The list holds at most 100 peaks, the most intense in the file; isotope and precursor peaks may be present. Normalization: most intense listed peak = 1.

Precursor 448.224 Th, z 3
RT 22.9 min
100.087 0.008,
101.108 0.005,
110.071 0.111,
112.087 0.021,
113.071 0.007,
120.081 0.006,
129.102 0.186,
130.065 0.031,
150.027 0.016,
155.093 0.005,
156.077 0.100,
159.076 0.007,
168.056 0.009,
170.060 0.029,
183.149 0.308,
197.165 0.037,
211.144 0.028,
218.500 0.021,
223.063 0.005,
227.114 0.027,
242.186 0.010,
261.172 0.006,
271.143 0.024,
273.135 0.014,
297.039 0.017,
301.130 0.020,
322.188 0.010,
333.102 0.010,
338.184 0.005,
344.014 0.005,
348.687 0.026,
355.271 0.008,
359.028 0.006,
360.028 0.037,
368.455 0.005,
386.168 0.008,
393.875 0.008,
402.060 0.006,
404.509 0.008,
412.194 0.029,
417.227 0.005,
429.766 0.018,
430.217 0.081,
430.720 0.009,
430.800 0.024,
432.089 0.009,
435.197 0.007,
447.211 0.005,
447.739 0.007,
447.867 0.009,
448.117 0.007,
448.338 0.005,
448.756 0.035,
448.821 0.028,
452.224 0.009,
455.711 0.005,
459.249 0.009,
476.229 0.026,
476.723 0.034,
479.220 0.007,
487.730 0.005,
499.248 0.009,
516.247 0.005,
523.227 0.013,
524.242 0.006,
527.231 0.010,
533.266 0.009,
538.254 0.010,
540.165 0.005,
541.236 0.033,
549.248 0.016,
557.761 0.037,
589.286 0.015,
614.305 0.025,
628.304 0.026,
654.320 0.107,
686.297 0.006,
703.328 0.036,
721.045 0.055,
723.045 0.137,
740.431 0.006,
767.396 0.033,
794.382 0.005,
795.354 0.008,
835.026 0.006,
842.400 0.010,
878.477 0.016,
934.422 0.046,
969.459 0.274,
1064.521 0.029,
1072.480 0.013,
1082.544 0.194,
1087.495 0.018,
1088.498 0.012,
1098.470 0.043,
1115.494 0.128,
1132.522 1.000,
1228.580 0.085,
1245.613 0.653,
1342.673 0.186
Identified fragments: 338.184 is y2, 452.224 is y3, 589.286 is y4, 703.328 is y5, 430.217 is y6^2, 487.730 is y7^2, 538.254 is y8^2, 1132.522 is y9, 1245.613 is y10, 211.144 is b2, 435.197 is y3-NH3, 686.297 is y5-NH3, 842.400 is y6-NH3, 479.220 is y7-NH3^2, 1115.494 is y9-NH3, 557.761 is y9-H2O^2, 1228.580 is y10-NH3, 614.305 is y10-H2O^2, 183.149 is a2, 159.076 is internal-GT, 110.071 is H immonium, 112.087 is R-NH3 immonium, 430.720 is y6^2 M+1
Top candidate: PIGTDRNHNRY
Reliability: very strong, 99%
Formula: C56H87N21O18; Calculated mass: 1341.6538 Da; Share of listed intensity explained: 53%; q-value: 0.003; From protein: Tyrosine-protein kinase BAZ1B (BAZ1B, Q9UIG0); Species: Homo sapiens; Neutral mass: 1341.650 Da
Looks chimeric with: KIIEGGAAH [z=2] - 156.077 is y1, 227.114 is y2, 242.186 is b2, 355.271 is b3, 412.194 is y5, 541.236 is y6, 654.320 is y7, 740.431 is b8

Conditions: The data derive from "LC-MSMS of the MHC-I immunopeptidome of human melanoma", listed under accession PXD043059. Taxon: Homo sapiens. Sample conditions: extract: MHC class I immunoprecipitated peptides. The peptides under study were measured in the absence of a protease digestion step. Tandem mass spectra were obtained on orbitrap.